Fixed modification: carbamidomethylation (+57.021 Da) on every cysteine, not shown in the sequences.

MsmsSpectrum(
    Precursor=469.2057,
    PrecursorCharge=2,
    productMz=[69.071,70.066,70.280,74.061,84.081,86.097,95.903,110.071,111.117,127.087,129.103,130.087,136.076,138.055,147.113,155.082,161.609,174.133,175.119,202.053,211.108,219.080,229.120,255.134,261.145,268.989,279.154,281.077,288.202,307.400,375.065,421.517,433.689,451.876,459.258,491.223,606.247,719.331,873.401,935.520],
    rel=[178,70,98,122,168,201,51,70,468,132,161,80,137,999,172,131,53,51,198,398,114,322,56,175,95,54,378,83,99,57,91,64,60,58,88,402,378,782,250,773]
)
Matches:
1) AM(+15.99)LDGSGDR, very high, 99%
PTMs: oxidation on M2
Molecular formula: C35H60N12O16S
Monoisotopic mass: 936.3971 Da
Backbone bonds with an ion: 5 of 8
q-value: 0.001
Protein: Pyruvate dehydrogenase E1 component (aceE, Q59637)
Protein positions: 476-484
Organism: Pseudomonas aeruginosa
Neutral mass: 936.397 Da
Order taken from the database: G5-D8
Marked peaks:
175.12  y1+
491.22  y5+
606.25  y6+
719.33  y7+
433.69  y8++
219.08  b2+
155.08  b2-CH4SO+
86.10  imm(L/I)

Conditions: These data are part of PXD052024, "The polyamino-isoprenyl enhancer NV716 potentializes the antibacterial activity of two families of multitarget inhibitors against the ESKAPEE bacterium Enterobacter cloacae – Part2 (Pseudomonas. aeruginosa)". Sample from Pseudomonas aeruginosa BWHPSA046. Target proteins of the cyclophostin/cyclipostin analog inhibitor probe CyC32yne were captured from a total lysate of Pseudomonas aeruginosa PAO1 by click-chemistry activity-based protein profiling. Probe-treated lysate was compared with a DMSO control lysate by label-free proteomics. The sample: strain: PAO1; material: total cell lysate; extract: streptavidin enrichment of desthiobiotin-clicked proteins. Enzyme: trypsin. MS used: Q Exactive Plus. Where isotope peaks gave a fragment's charge, it was converted to its singly charged m/z.